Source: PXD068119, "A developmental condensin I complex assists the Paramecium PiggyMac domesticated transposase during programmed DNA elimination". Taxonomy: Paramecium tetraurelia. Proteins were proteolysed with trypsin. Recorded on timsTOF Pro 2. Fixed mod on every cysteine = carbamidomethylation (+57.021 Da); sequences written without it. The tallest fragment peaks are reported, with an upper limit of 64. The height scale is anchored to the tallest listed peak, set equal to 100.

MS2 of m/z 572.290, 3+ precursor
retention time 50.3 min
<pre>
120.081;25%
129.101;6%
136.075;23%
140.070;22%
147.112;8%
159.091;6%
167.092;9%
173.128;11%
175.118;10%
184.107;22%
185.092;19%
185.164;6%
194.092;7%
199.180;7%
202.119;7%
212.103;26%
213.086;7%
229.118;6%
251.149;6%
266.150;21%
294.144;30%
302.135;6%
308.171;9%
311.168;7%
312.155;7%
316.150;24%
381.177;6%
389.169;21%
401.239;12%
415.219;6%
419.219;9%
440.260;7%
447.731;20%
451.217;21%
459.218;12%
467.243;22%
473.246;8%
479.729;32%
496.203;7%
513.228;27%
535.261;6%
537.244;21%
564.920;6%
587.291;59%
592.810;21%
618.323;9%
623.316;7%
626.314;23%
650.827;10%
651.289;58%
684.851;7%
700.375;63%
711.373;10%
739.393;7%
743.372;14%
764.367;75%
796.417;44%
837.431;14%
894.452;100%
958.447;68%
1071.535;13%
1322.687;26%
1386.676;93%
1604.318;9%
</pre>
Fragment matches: {"y(8)-CH4SO": 894.452, "y(12)": 1386.676, "y(6)": 764.367, "y(8)": 958.447, "y(6)-CH4SO": 700.375, "y(5)-CH4SO": 587.291, "y(5)": 651.289, "b(8)-H2O": 796.417, "y(8)^2": 479.729, "b(5)-H2O": 513.228, "b(2)-H2O": 212.103, "int. SDL": 316.150, "b(6)-H2O": 626.314, "b(9)-H2O^2": 467.243, "y(10)^2": 592.810, "y(7)^2": 451.217, "y(4)": 537.244, "y(8)-CH4SO^2": 447.731, "y(13)^2": 743.372, "y(7)-CH4SO": 837.431, "y(9)": 1071.535, "y(1)": 175.118, "y(13)-CH4SO^2": 711.373, "int. IGH": 308.171, "y(7)-CH4SO^2": 419.219, "y(4)-CH4SO": 473.246, "b(3)-H2O": 311.168, "a(2)": 202.119, "b(2)-NH3": 213.086, "b(3)-NH3": 312.155, "b(7)-H2O": 739.393, "int. VSD": 302.135, "int. HL": 251.149, "int. VSDL": 415.219, "int. DL": 229.118}
Putative peptide: QTVSDLIGHLNTNM[Oxidation]R, 99%
Mods: oxidation on M14 | Formula: C70H119N23O25S | Calculated mass: 1713.8468 Da | Bonds covered: 10 of 14 | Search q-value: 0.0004 | Order not shown by the fragments: Q1-T2, S4-D5, T12-M14